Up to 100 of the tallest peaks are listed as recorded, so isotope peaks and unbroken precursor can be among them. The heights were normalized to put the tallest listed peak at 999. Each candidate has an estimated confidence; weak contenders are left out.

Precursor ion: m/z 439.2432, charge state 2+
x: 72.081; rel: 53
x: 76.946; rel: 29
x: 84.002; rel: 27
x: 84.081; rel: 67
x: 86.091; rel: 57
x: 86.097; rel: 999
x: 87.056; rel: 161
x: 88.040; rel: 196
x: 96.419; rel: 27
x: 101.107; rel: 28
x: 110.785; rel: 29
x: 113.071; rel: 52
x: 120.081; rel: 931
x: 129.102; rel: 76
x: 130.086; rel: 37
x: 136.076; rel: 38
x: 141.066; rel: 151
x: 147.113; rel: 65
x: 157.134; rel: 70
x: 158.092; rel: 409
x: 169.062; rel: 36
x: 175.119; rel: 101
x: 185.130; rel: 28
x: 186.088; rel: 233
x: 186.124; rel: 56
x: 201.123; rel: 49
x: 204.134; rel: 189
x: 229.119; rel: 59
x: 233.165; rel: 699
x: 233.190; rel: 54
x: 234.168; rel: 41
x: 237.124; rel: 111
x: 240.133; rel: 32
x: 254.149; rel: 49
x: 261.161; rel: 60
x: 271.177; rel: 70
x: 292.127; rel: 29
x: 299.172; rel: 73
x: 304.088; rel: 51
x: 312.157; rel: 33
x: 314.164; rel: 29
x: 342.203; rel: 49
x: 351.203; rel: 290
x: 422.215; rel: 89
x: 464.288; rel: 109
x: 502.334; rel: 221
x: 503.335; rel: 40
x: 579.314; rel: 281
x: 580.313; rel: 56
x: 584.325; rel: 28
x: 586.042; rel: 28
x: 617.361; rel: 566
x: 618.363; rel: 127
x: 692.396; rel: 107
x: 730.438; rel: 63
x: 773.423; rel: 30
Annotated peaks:
  147.113 y1
  204.134 y2
  351.203 y3
  464.288 y4
  579.314 y5
  692.396 y6
  186.088 b2
  299.172 b3
  129.102 y1-18
  130.086 y1-17
  186.124 y2-18
  169.062 b2-17
  87.056 a1
  158.092 a2
  271.177 a3
  157.134 int AI-28
  185.130 int AI
  201.123 int ID-28
  229.119 int ID
  233.165 int IF-28
  261.161 int IF
  342.203 int IDI
  84.081 imm(K-17)
  86.097 imm(L/I)
  88.040 imm(D)
  101.107 imm(K)
  120.081 imm(F)
  234.168 int IF-28 isotope
  580.313 y5 isotope
Suggested sequence: NAIDIFGK
Estimated confidence: near certain
Formula: C40H64N10O12 | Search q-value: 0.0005 | Observed mass: 876.472 Da | Residues the ladder does not order: N1-A2

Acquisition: The sample was obtained from Maribacter sp. MAR_2009_72. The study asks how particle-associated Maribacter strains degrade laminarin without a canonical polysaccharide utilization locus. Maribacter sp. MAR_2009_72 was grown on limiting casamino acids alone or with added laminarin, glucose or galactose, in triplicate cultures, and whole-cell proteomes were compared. Conditions of this sample: strain: MAR_2009_72 (DSM 29384); material: cells; medium: HaHa_100V with 0.3 g/L casamino acids; treatment: galactose; dose: 2 g/L; time: harvest at OD600 0.25. Protease: trypsin. The peptide ions were fragmented by HCD; the mass spectrometer was Q Exactive HF.